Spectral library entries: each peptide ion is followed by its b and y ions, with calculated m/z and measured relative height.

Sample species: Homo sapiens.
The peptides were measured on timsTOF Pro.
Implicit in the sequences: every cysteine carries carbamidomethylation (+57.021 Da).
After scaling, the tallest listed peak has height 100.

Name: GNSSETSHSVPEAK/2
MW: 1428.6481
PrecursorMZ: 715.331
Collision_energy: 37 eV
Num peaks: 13
347.193 44 y3
444.245 100 y4
543.314 15 y5
630.346 51 y6
767.405 29 y7
800.317 19 b8
854.437 7 y8
887.349 30 b9
955.484 47 y9
986.417 31 b10
1084.527 16 y10
1171.559 20 y11
1212.513 41 b12

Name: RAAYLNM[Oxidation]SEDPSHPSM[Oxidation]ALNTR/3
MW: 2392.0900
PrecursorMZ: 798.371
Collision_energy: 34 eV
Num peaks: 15
453.229 100 y8++
521.759 59 y9++
565.275 65 y10++
574.331 79 y5
575.330 49 b5
613.801 47 y11++
671.314 74 y12++
689.373 38 b6
744.830 72 b13++
905.451 36 y8
1052.483 39 b9
1109.996 63 b20++
1167.510 32 b10
1488.654 11 b13
1557.696 14 y14

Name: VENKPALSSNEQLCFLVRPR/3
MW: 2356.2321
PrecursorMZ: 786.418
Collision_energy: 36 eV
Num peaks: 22
229.118 19 b2
272.172 33 y2
343.161 58 b3
428.273 25 y3
471.256 36 b4
568.309 6 b5
640.425 8 y5
649.323 28 b12++
752.430 21 b7
759.896 60 y12++
785.880 32 b14++
803.412 35 y13++
839.462 23 b8
859.954 52 y14++
895.473 36 y15++
926.494 19 b9
943.999 100 y16++
947.524 19 y7
1008.046 52 y17++
1040.537 43 b10
1065.068 25 y18++
1297.638 6 b12

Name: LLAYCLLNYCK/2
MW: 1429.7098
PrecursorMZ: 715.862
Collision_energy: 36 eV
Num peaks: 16
227.175 59 b2
298.213 20 b3
307.143 47 y2
470.207 100 y3
584.250 51 y4
621.307 58 b5
697.334 85 y5
734.391 49 b6
810.418 69 y6
847.475 52 b7
961.518 9 b8
970.448 84 y7
1124.581 51 b9
1133.512 78 y8
1204.549 54 y9
1317.633 21 y10

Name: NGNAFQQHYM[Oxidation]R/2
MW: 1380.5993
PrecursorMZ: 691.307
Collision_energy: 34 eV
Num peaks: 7
322.154 15 y2
357.152 34 b4
485.218 100 y3
622.277 17 y4
750.335 50 y5
760.337 23 b7
1025.462 18 y7

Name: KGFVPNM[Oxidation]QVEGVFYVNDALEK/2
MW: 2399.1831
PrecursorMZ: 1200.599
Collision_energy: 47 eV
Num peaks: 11
389.239 48 y3
432.261 50 b4
460.277 54 y4
643.356 25 b6
689.346 49 y6
788.415 68 y7
790.392 37 b7
1098.547 21 y9
1203.583 100 b11
1302.651 43 b12
1383.679 9 y12

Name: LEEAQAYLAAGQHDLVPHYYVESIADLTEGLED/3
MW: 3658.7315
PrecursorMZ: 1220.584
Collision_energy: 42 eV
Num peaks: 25
263.087 80 y2
372.177 23 b3
433.193 83 y4
443.214 48 b4
562.235 56 y5
571.272 38 b5
642.309 80 b6
663.283 59 y6
776.367 51 y7
891.394 50 y8
918.457 49 b8
962.431 45 y9
975.952 50 y17++
1054.016 67 b19++
1075.515 51 y10
1139.542 69 y20++
1245.611 13 b12
1249.603 52 b22++
1336.130 49 y24++
1349.661 64 b24++
1371.648 100 y25++
1385.180 45 b25++
1499.235 53 b27++
1509.722 56 y27++
1614.280 47 b29++

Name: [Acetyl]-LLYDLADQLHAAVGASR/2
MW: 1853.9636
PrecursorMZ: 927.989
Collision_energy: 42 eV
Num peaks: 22
262.151 46 y2
269.186 49 b2
333.188 37 y3
390.210 33 y4
432.249 57 b3
489.278 41 y5
547.276 100 b4
560.315 93 y6
631.352 18 y7
660.360 31 b5
731.397 17 b6
768.411 53 y8
846.424 54 b7
881.495 42 y9
974.483 17 b8
1009.554 23 y10
1087.567 8 b9
1124.581 8 y11
1195.618 32 y12
1295.663 41 b11
1308.702 36 y13
1423.729 8 y14

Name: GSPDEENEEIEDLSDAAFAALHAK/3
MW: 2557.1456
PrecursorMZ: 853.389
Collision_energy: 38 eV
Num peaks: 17
468.293 76 y4
539.330 23 y5
607.830 94 y12++
610.367 48 y6
615.226 37 b6
729.269 35 b7
757.436 100 y7
786.407 33 y15++
828.473 54 y8
858.311 25 b8
972.471 31 y18++
987.354 41 b9
1014.537 54 y10
1036.992 61 y19++
1101.513 43 y20++
1101.569 51 y11
1171.009 34 b22++

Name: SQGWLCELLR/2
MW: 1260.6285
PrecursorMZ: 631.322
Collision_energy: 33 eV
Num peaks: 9
216.098 50 b2
273.119 26 b3
288.203 14 y2
459.199 33 b4
530.330 24 y4
690.360 100 y5
803.444 29 y6
989.524 27 y7
1046.545 63 y8

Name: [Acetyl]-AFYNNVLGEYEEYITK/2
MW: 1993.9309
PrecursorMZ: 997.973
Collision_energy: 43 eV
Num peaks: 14
261.123 47 b2
361.245 55 y3
424.187 24 b3
524.308 89 y4
538.230 25 b4
652.273 27 b5
653.350 30 y5
751.341 10 b6
864.425 44 b7
921.446 100 b8
945.456 11 y7
1131.521 27 y9
1244.604 59 y10
1343.673 26 y11

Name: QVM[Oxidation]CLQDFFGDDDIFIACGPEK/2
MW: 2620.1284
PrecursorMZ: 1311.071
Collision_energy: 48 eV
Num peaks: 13
373.208 61 y3
375.170 41 b3
430.230 79 y4
590.260 59 y5
648.284 83 b5
661.297 100 y6
774.381 15 y7
776.343 15 b6
891.370 73 b7
921.450 45 y8
1034.534 13 y9
1185.507 57 b9
1436.636 15 y13